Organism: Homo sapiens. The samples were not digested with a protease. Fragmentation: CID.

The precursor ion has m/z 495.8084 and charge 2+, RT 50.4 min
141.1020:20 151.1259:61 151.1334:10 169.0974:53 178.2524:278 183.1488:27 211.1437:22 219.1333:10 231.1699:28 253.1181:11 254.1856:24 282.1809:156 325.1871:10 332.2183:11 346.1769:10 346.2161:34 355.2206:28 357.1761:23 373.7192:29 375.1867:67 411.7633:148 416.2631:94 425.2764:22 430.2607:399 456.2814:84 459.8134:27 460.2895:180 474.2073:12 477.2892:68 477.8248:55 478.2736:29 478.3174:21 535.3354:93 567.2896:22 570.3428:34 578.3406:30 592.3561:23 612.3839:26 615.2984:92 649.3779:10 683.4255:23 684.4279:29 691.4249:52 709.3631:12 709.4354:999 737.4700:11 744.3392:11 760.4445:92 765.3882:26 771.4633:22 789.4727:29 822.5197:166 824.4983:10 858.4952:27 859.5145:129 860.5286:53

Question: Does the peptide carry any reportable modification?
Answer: Modifications to report: none.

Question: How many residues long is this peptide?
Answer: It has 10 residues.

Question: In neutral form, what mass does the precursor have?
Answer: The calculation (m/z − 1.00728) × 2 returns 989.602 Da.

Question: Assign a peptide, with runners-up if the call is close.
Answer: APLPRPGAVL
Certainty: 99%

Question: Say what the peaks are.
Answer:
141.1020	a2
169.0974	b2
183.1488	int(PL-CO)
211.1437	int(PL)
231.1699	y2
254.1856	a3
282.1809	b3
325.1871	int(PGAV)
355.2206	y7++
411.7633	y8++
430.2607	b9++
456.2814	y5
460.2895	y9++
535.3354	b5
578.3406	int(PRPGAV)
612.3839	y6
709.4354	y7
760.4445	b8
822.5197	y8
859.5145	b9